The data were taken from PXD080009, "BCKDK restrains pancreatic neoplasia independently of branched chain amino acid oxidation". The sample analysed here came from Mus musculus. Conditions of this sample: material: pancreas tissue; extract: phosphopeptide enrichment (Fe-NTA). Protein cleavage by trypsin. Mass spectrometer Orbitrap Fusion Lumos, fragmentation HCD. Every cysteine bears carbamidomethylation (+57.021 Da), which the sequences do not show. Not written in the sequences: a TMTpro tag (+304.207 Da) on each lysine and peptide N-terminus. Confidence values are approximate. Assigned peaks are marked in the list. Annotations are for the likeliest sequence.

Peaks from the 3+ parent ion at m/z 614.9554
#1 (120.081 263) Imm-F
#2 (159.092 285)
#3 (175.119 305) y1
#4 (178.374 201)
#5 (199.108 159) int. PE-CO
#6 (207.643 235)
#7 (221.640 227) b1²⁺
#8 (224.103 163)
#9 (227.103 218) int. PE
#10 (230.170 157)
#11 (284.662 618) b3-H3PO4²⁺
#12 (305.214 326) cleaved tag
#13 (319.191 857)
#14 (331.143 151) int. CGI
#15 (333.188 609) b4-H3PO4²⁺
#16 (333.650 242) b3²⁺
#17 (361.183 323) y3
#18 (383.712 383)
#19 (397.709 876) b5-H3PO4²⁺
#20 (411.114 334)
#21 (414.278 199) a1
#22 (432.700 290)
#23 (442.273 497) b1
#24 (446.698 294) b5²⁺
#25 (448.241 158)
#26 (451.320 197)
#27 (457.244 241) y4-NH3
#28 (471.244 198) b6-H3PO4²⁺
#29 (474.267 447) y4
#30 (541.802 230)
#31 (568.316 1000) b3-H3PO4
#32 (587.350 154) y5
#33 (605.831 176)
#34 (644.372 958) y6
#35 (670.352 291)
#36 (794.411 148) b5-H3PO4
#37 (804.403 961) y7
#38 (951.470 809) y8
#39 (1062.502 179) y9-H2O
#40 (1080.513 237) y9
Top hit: HGS[Phospho]PEFCGILGER
Confidence in the match: 0.99
PTMs: phosphorylation on S3
Formula: C70[13C]7H121N20[15N]2O26PS
Monoisotopic mass: 1841.8456 Da
Error: -0.7 ppm
Explained intensity: 73%
Source protein: SH2 domain-containing adapter protein B (Shb, Q6PD21)
Protein positions: 380-392
Organism: Mus musculus